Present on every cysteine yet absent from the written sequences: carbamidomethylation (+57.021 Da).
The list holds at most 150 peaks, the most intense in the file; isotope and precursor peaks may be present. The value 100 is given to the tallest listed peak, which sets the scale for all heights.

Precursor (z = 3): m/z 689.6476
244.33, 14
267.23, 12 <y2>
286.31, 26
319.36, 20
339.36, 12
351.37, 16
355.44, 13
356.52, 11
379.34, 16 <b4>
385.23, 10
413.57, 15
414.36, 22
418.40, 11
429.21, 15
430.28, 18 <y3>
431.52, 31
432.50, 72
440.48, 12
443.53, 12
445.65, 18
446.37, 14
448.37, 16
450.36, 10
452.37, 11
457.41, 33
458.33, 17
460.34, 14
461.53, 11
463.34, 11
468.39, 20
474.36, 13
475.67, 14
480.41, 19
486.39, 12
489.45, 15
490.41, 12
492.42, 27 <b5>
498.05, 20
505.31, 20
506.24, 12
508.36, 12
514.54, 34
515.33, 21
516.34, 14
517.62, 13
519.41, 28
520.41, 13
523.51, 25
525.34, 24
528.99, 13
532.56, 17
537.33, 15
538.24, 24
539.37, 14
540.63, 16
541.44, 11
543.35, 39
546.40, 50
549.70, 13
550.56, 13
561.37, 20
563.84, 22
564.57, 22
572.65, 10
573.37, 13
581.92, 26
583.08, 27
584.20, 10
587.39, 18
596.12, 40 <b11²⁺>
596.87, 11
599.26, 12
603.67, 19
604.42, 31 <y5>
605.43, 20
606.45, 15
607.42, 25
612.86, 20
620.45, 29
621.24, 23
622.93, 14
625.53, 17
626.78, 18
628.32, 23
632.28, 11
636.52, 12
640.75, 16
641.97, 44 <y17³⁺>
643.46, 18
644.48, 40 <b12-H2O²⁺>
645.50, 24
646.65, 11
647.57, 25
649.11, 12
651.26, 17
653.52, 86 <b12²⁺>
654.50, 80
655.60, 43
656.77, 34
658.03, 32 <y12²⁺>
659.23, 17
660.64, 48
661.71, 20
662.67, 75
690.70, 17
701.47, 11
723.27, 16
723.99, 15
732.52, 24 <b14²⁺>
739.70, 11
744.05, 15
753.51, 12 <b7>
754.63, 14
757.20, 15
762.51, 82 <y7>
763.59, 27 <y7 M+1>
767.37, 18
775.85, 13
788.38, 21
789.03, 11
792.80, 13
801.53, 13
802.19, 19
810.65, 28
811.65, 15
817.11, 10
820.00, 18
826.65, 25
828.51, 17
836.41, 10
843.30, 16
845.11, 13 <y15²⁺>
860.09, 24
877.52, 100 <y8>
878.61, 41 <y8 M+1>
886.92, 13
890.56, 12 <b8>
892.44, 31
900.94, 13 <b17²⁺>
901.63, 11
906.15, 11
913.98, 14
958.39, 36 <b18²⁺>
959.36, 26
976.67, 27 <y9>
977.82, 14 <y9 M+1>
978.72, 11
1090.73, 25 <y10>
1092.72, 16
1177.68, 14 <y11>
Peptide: SGPHLNM[Oxidation]HSNVDSASSYNK[Label:13C(6)] (0.98)
Modifications: oxidation on M7 and a heavy SILAC label on K19; Molecular formula: C78[13C]6H129N27O32S; Calculated mass: 2065.9219 Da; Error: -0.4 ppm; Bond coverage: 13 of 18; Protein: ADP-ribosylation factor GTPase-activating protein effector protein 1 (AGE1, Q04412); Observed mass: 2065.921 Da; Order not fixed by the main ion series: S1-G2, P3-H4, N6-M7, S13-A14

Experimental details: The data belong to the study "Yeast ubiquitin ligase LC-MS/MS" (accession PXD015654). This sample is of Saccharomyces cerevisiae origin. The study screens for substrates of the yeast ubiquitin ligase Hrt3 (F-box subunit of the SCF complex) by combining SILAC quantitative proteomics with Hrt3 overexpression and knockout. Light- and heavy-labelled cultures are mixed, and ubiquitin conjugates or total lysates are separated by SDS-PAGE into gel slices for LC-MS/MS. The protease here was trypsin. The mass spectrometer used was LTQ Orbitrap Velos, with CID as the fragmentation method. Fragments were measured at unit resolution, so match them within 0.5 m/z.